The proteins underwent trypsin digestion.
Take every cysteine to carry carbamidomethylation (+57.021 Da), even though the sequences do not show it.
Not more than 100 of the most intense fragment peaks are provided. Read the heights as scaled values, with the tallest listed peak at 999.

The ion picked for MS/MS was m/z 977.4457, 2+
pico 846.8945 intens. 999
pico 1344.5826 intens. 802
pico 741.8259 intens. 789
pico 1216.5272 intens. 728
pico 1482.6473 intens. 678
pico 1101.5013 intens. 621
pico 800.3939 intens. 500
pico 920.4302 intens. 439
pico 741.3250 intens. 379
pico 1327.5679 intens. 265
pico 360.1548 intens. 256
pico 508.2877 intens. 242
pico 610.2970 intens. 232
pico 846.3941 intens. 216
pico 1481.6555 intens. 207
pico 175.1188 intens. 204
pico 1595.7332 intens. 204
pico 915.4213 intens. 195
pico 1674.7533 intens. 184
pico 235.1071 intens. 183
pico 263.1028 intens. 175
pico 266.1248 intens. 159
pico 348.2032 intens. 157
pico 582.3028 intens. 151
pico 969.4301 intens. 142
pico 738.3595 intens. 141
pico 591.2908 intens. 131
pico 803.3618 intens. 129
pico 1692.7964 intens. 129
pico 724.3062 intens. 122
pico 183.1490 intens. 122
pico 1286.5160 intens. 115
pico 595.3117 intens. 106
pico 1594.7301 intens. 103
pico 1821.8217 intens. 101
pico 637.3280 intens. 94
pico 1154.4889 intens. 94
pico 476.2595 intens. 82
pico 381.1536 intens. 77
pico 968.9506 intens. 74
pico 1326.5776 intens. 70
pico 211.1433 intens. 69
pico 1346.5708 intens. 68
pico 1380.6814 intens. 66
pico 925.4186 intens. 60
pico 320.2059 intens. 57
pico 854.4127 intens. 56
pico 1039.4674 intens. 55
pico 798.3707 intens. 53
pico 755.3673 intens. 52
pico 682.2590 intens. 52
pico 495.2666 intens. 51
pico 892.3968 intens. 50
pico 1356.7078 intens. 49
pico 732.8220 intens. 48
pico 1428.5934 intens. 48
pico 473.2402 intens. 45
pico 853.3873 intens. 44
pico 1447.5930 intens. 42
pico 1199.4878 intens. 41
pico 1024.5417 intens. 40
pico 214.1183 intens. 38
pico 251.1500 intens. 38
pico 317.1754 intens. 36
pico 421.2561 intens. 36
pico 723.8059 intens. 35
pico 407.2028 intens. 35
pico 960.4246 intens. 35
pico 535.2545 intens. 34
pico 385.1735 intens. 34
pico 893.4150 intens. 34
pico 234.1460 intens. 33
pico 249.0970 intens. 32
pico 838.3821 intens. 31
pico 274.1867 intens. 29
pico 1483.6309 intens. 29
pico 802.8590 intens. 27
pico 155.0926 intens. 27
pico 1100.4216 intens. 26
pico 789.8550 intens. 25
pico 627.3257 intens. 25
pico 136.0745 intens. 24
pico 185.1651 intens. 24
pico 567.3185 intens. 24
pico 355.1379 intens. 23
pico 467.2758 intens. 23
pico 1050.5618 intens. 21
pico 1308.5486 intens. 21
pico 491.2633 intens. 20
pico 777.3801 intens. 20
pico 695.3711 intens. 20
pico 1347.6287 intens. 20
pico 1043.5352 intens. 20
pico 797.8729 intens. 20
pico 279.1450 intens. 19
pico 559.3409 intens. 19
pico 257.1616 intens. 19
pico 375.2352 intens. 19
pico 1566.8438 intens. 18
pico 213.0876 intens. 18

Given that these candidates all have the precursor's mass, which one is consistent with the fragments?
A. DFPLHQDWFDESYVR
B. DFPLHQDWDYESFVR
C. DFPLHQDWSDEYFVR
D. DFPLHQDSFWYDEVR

The answer is DFPLHQDWDYESFVR, option B. A count of matched b and y ions gives 18 for A, 24 for B, 19 for C and 16 for D.

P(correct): 99%
Interpreted peaks: [(136.0745, "Y immonium"), (175.1188, "y1+"), (183.1490, "int PL-CO"), (211.1433, "int PL"), (235.1071, "a2+"), (251.1500, "int LH"), (257.1616, "y2-NH3+"), (263.1028, "b2+"), (266.1248, "int HQ"), (274.1867, "y2+"), (348.2032, "int PLH"), (360.1548, "b3+"), (381.1536, "int HQD"), (421.2561, "y3+"), (473.2402, "b4+"), (476.2595, "int PLHQ"), (491.2633, "y4-NH3+"), (508.2877, "y4+"), (582.3028, "a5+"), (591.2908, "int PLHQD"), (610.2970, "b5+"), (637.3280, "y5+"), (723.8059, "b11++"), (738.3595, "b6+"), (741.3250, "y11++"), (797.8729, "y12++"), (800.3939, "y6+"), (846.3941, "y13++"), (853.3873, "b7+"), (915.4213, "y7+"), (1039.4674, "b8+"), (1101.5013, "y8+"), (1154.4889, "b9+"), (1216.5272, "y9+"), (1326.5776, "y10-H2O+"), (1327.5679, "y10-NH3+"), (1344.5826, "y10+"), (1428.5934, "b11-H2O+"), (1481.6555, "y11+"), (1594.7301, "y12+"), (1674.7533, "y13-NH3+"), (1821.8217, "y14-NH3+")]